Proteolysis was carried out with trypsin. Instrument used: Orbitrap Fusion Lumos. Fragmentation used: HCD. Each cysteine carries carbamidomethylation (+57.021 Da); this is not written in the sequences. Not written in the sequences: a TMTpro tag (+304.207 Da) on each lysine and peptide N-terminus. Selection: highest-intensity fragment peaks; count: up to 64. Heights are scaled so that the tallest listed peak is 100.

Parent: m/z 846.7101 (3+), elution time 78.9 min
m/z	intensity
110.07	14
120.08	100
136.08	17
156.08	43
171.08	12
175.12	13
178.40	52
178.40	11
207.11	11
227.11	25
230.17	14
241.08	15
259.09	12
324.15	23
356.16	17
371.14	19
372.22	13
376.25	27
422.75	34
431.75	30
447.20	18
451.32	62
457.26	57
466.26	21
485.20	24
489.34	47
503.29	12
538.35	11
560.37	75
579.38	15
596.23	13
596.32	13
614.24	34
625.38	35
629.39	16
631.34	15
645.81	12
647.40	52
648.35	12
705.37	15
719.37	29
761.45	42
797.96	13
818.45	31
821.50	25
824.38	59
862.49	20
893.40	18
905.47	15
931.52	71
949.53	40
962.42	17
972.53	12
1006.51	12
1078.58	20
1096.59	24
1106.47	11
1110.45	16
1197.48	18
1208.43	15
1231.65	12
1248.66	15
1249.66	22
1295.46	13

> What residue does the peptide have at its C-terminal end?
Histidine, i.e. H.

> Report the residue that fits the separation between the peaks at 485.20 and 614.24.
It works out to 129.04, which fits glutamate (E) (residue mass 129.04).

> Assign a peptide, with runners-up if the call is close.
ALASNTSFFSGCS[Phospho]PIEEEAH (0.99)

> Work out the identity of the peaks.
- 156.08: y1
- 227.11: y2
- 356.16: y3
- 485.20: y4
- 614.24: y5
- 824.38: y7
- 1208.43: y10
- 1295.46: y11
- 376.25: b1
- 489.34: b2
- 560.37: b3
- 647.40: b4
- 761.45: b5
- 862.49: b6
- 949.53: b7
- 1096.59: b8
- 596.23: y5-18
- 893.40: y8-98
- 447.20: y8-98^2+
- 1110.45: y10-98
- 1197.48: y11-98
- 629.39: b4-18
- 931.52: b7-18
- 1078.58: b8-18
- 241.08: internal EE-18
- 259.09: internal EE
- 110.07: immonium H
- 120.08: immonium F

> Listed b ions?
b1, b2, b3, b4, b5, b6, b7 and b8.